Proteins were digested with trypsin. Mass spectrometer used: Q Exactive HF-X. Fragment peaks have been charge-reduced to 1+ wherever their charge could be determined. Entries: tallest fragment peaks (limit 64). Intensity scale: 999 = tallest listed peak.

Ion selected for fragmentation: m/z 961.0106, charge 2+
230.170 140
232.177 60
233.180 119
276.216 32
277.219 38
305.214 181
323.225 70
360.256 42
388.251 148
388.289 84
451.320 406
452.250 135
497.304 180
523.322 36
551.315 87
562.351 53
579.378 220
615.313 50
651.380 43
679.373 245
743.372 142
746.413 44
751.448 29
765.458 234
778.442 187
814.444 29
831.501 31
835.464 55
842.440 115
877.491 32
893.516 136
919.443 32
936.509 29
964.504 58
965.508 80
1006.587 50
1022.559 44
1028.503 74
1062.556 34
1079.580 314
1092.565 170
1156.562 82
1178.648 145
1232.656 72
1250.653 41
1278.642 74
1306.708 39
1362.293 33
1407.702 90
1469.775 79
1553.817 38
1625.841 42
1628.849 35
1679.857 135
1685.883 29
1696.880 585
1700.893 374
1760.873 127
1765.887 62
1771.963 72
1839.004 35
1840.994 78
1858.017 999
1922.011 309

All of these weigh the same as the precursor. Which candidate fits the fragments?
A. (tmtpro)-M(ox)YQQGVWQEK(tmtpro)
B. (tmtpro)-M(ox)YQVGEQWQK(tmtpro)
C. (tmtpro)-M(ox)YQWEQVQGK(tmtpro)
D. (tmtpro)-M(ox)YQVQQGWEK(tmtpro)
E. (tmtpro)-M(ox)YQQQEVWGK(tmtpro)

Answer: B
Counting the matched b and y ions gives 7 for A, 15 for B, 7 for C, 9 for D and 7 for E.

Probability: 99%
Fragment ions: {"intact tag": 305.21, "y1+": 451.32, "b1+": 452.25, "b2-CH4SO+": 551.32, "y2-NH3+": 562.35, "y2+": 579.38, "b2+": 615.31, "b3-CH4SO+": 679.37, "b3+": 743.37, "y3+": 765.46, "b4-CH4SO+": 778.44, "a4+": 814.44, "b5-CH4SO+": 835.46, "b4+": 842.44, "y4+": 893.52, "b6-CH4SO+": 964.50, "y5+": 1022.56, "b6+": 1028.50, "y6-NH3+": 1062.56, "y6+": 1079.58, "b7-CH4SO+": 1092.57, "b7+": 1156.56, "y7+": 1178.65, "b8-CH4SO+": 1278.64, "y8+": 1306.71, "y9+": 1469.78}